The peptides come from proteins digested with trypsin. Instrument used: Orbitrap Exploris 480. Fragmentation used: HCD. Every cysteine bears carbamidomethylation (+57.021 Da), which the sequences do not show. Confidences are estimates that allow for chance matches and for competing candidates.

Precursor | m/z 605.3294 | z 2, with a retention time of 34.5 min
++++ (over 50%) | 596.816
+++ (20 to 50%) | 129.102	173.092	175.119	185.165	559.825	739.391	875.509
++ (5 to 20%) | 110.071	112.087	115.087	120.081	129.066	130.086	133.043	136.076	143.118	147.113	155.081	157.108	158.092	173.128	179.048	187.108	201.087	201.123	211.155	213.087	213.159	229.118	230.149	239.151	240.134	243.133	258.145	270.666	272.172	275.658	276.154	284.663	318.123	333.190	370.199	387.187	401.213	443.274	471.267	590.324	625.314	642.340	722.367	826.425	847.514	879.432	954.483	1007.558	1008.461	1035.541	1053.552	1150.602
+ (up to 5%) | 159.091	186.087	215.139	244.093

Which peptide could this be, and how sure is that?
RVQSPPPLCR (99%)

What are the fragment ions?
596.816 [precursor-NH3²⁺]; 175.119 [y1]; 739.391 [y6]; 875.509 [b8]; 471.267 [b4]; 318.123 [y2-NH3]; 1053.552 [y9]; 333.190 [b6²⁺]; 826.425 [y7]; 284.663 [b5²⁺]; 847.514 [a8]; 157.108 [y1-H2O]; 954.483 [y8]; 1035.541 [b9]; 133.043 [C(cam) immonium]; 112.087 [R-NH3 immonium]; 158.092 [y1-NH3]; 443.274 [a4]; 275.658 [b5-H2O²⁺]; 722.367 [y6-NH3]; 239.151 [b2-NH3]; 625.314 [y5-NH3]; 370.199 [y6²⁺]; 642.340 [y5]